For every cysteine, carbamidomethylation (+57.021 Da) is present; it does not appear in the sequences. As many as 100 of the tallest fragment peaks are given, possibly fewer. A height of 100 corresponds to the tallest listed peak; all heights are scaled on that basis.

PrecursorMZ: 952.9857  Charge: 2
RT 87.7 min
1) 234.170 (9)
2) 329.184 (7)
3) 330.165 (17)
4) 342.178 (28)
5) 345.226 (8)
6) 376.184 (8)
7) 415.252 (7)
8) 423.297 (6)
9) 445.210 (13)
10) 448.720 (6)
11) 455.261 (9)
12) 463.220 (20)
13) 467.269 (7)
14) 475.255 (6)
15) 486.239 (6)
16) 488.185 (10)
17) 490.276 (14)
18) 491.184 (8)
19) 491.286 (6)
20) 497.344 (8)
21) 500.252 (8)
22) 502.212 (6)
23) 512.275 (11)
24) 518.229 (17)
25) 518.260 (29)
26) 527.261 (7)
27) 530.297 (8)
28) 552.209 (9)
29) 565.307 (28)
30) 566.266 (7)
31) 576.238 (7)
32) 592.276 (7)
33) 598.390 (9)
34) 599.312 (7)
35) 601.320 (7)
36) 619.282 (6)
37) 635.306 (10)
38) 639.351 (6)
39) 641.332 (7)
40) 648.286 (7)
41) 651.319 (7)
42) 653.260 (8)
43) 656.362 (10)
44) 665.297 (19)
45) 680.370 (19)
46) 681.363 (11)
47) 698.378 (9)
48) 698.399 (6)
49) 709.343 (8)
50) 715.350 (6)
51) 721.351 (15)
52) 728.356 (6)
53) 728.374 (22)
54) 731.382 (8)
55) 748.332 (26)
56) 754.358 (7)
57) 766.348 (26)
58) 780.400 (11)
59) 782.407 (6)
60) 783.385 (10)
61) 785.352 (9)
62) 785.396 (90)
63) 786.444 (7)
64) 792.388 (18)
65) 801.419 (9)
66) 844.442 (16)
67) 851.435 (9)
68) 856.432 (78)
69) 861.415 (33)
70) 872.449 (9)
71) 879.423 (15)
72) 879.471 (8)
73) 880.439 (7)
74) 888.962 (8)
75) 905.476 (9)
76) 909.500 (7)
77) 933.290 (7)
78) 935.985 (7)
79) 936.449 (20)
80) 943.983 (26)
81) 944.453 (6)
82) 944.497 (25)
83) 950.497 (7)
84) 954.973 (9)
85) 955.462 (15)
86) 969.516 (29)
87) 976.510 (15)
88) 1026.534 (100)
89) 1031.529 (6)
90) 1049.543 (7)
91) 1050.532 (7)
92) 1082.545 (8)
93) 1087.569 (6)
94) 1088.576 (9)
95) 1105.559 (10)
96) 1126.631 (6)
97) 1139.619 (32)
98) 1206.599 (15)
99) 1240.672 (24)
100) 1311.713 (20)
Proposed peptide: FLDSMATLGLAGYGYGLR
Conf.: tentative
Lower-ranked matches: FLDSMATLGIAGYGYGLR (tentative)
Leucine and isoleucine cannot be told apart here.
Assignments (best match):
y10: 1026.534
y7: 785.396
y8: 856.432
b8-H2O: 861.415
y11: 1139.619
y9: 969.516
y5: 565.307
prec-H2O++: 943.983
b7: 766.348
b7-H2O: 748.332
y12: 1240.672
y6: 728.374
b9: 936.449
b4: 463.220
y13: 1311.713
b6: 665.297
b8: 879.423
y4-H2O: 490.276
b4-H2O: 445.210
y13++: 656.362
a8: 851.435
y3: 345.226
b3: 376.184
b10: 1049.543
b10-H2O: 1031.529

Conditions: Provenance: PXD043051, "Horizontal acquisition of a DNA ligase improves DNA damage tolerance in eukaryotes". Species of origin: Adineta vaga. Recorded for this sample: material: whole animal soluble protein extract. The proteins were cleaved with trypsin. Acquisition instrument: timsTOF Pro.